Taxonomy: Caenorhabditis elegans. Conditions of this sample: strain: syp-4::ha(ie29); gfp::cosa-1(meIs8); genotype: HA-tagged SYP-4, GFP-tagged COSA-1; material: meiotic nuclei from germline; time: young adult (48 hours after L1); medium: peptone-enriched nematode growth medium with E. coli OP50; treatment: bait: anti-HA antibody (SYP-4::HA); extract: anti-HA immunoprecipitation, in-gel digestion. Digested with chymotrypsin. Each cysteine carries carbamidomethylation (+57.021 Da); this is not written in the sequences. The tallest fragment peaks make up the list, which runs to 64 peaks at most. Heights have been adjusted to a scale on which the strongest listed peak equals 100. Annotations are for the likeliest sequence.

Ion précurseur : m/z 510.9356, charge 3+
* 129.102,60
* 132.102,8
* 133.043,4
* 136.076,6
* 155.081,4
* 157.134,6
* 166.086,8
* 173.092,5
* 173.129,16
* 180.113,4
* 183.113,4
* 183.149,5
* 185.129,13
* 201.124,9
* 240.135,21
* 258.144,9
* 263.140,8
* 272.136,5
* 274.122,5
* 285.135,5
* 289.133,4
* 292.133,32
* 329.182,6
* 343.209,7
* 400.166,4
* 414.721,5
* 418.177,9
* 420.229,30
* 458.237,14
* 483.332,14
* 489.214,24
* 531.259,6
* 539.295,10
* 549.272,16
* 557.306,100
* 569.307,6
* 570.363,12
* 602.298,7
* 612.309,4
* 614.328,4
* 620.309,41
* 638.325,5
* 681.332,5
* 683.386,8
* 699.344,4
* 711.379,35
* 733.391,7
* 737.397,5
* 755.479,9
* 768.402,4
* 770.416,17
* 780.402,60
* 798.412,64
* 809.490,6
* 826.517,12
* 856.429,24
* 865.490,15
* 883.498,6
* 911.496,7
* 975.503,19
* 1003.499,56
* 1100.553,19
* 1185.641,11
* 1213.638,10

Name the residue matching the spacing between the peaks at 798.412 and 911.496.
The gap comes to 113.084. The residue that fits is leucine or isoleucine (L/I), residue mass 113.084.

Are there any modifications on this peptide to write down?
No, there is none to report.

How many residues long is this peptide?
14 residues.

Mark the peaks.
y1 +L	132.10
y2 +C	292.13
y3 +K	420.23
y4 +E	549.27
y5 +A	620.31
y6 +L	733.39
b3 +VSR	343.21
b5 +VD	557.31
b7 +PG	711.38
b8 +S	798.41
b9 +L	911.50
y2-H2O	274.12
y4-H2O	531.26
y5-H2O	602.30
b5-H2O	539.30
b8-H2O	780.40
a7	683.39
a8	770.42
a9	883.50
internal PG	155.08
internal LA-CO	157.13
internal SL-CO	173.13
internal SL-H2O	183.11
internal LA	185.13
internal SL	201.12
internal EK-H2O	240.14
internal EK	258.14
internal KC	289.13
internal AEK	329.18
internal EKC-H2O	400.17
internal EKC	418.18
internal SRVD	458.24
internal AEKC	489.21
Imm-C(cam)	133.04

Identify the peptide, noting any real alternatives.
VSRVDPGSLAEKCL, firm

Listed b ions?
b3, b5, b7, b8 and b9.